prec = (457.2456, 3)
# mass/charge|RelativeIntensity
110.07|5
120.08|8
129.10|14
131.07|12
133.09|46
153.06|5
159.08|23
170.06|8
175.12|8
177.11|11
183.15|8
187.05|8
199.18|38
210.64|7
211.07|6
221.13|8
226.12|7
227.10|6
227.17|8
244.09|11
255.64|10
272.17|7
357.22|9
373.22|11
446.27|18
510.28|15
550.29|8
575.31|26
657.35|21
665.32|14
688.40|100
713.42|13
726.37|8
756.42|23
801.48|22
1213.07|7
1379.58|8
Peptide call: DAGVSAIVFHPTR
Reliability: 99%
Modified residues: none
Chemical formula: C61H96N18O18
Theoretical neutral mass: 1368.7150 Da
Error: -0.0 ppm
Intensity explained: 24%
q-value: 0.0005
Observed mass: 1368.715 Da
Peak assignments: y1 at 175.12 | y3 at 373.22 | y4 at 510.28 | y4 2+ at 255.64 | y5 at 657.35 | y6 at 756.42 | b3 at 244.09 | a2 at 159.08 | immonium H at 110.07 | immonium F at 120.08

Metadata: Sample: Arabidopsis thaliana. Peptides were produced with trypsin as the protease. MS/MS acquired on LTQ Orbitrap.